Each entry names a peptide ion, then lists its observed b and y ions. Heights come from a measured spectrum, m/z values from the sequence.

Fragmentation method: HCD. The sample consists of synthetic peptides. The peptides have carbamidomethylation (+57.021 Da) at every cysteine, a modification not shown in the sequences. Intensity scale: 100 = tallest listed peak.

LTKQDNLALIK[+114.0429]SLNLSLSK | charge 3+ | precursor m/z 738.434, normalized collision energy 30
147.113 11 y1
215.139 10 b2
234.145 27 y2
347.229 11 y3
350.685 2 b6^2
407.227 10 b7^2
434.261 19 y4
442.745 12 b8^2
471.293 9 b4
499.287 17 b9^2
547.345 14 y5
552.325 38 y9^2
555.830 3 b10^2
586.320 6 b5
608.867 46 y10^2
661.388 27 y6
665.409 18 y11^2
676.898 5 b11^2
700.927 4 y12^2
774.472 26 y7
813.446 17 b7
861.504 100 y8
884.484 39 b8
936.033 9 y16^2
997.568 52 b9
1000.081 15 y17^2
1050.605 5 y18^2
1103.642 64 y9
1110.652 19 b10
1216.726 24 y10
1329.810 12 y11

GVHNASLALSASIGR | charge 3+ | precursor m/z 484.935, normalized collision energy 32
175.119 9 y1
232.140 8 y2
294.156 4 b3
340.180 2 b7^2
345.224 11 y3
375.698 3 b8^2
408.199 4 b4
432.257 49 y4
475.756 2 b10^2
479.236 9 b5
503.294 43 y5
566.268 12 b6
590.326 100 y6
679.352 17 b7
703.410 21 y7
750.389 40 b8
774.447 8 y8
863.473 5 b9

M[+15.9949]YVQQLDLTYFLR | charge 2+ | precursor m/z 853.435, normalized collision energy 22
175.119 12 y1
288.203 12 y2
311.106 59 b2
410.174 100 b3
435.271 29 y3
538.233 29 b4
598.335 29 y4
666.292 29 b5
698.385 12 y11^2
699.382 29 y5
779.376 29 b6
812.466 24 y6
894.403 12 b7
927.493 59 y7
1007.487 12 b8
1040.578 47 y8
1108.534 12 b9
1168.636 47 y9
1296.695 76 y10
1395.763 24 y11

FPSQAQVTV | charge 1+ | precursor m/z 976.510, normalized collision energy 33
219.134 12 y2
245.128 42 b2
332.160 26 b3
446.261 6 y4
460.219 70 b4
531.256 81 b5
659.315 100 b6
758.383 39 b7
829.441 9 y8
859.431 7 b8

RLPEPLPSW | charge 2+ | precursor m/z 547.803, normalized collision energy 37
205.097 24 y1
248.648 2 b4^2
270.192 10 b2
292.129 42 y2
297.174 2 b5^2
367.245 1 b3
389.182 47 y3
496.288 57 b4
593.341 14 b5
706.425 100 b6
890.509 13 b8

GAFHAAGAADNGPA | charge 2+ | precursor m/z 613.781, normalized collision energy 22
187.108 100 y2
244.129 43 y3
358.172 6 y4
413.193 6 b4
473.199 8 y5
484.230 9 b5
520.731 19 b12^2
544.236 9 y6
555.267 13 b6
569.257 20 b13^2
612.289 5 b7
683.326 32 b8
754.363 36 b9
869.390 19 b10
983.433 32 b11
1040.454 75 b12

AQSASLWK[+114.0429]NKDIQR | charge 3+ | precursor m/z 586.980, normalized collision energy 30
175.119 4 y1
200.103 23 b2
287.135 3 b3
303.178 2 y2
387.217 2 y6^2
416.262 8 y3
508.286 5 y7^2
531.289 6 y4
601.325 18 y8^2
657.867 11 y9^2
659.383 4 y5
701.383 22 y10^2
736.902 19 y11^2
773.426 12 y6
780.418 100 y12^2
1015.564 10 y7
1201.644 4 y8

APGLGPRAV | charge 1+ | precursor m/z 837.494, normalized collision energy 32
169.097 16 b2
226.119 30 b3
339.203 18 b4
396.224 27 b5
442.277 35 y4
493.277 5 b6
499.299 33 y5
612.383 25 y6
649.378 100 b7
669.404 66 y7
720.415 45 b8
766.457 28 y8

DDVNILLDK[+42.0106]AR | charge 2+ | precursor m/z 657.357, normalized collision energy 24
175.119 4 y1
231.061 7 b2
246.156 5 y2
330.130 13 b3
416.262 6 y3
444.173 30 b4
492.795 3 y8^2
531.289 30 y4
542.330 3 y9^2
557.257 33 b5
644.373 53 y5
670.341 12 b6
757.457 100 y6
783.425 4 b7
870.541 19 y7
984.584 26 y8
1083.652 2 y9
1139.594 1 b10

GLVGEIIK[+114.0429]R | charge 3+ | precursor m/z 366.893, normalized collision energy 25
171.113 39 b2
175.119 17 y1
265.674 4 y3^2
270.181 5 b3
322.216 18 y4^2
386.737 10 y5^2
415.248 19 y6^2
417.257 57 y2
456.245 2 b5
464.782 19 y7^2
530.341 100 y3
569.329 2 b6
643.425 70 y4
772.468 27 y5
829.489 72 y6

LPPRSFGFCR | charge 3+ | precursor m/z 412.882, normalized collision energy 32
175.119 7 y1
211.144 3 b2
335.150 2 y2
465.224 4 y7^2
513.751 100 y8^2
539.240 3 y4
562.277 40 y9^2
686.308 2 y5
773.340 8 y6

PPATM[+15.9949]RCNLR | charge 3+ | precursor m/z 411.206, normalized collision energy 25
175.119 2 y1
483.734 3 y7^2
519.253 12 y8^2
567.779 100 y9^2